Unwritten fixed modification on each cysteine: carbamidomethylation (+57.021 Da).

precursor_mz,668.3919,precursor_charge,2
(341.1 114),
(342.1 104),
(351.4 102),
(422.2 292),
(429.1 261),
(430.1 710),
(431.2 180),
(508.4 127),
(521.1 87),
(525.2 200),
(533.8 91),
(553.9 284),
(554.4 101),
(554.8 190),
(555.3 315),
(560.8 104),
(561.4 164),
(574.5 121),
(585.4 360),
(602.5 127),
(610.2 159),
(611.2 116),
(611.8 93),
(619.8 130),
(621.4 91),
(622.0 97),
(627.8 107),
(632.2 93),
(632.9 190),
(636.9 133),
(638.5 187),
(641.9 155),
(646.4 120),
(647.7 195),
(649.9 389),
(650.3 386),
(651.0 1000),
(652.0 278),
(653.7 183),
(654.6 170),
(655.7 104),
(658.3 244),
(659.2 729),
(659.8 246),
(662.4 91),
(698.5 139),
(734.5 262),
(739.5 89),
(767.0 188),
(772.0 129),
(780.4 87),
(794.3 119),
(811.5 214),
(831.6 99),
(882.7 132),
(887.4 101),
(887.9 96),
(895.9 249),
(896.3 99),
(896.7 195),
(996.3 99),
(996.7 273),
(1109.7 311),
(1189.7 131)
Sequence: LLLNALLYAGM[Oxidation]K
Certainty: 0.99
Mass error: +4.5 ppm | Share of listed intensity explained: 25% | Bonds covered: 7 of 11 | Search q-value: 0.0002 | Observed mass: 1334.769 Da
Explained peaks: 422.2 (y4); 585.4 (y5); 698.5 (y6); 811.5 (y7); 996.7 (y9); 1109.7 (y10); 555.3 (y10 2+); 638.5 (b6); 1189.7 (b11); 508.4 (b5-NH3); 621.4 (b6-NH3); 659.2 (precursor-H2O 2+)

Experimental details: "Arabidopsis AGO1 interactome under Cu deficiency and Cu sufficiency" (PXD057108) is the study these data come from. Organism: Arabidopsis thaliana. The sample: strain: Col-0; material: seedlings; time: 12 days growth; extract: Strep-Tactin affinity purification of TST-AGO1 complexes. Digestion was done with trypsin. MS2 spectra: CID, acquired on Orbitrap Fusion. Low-resolution MS/MS; allow 0.5 m/z on fragment masses.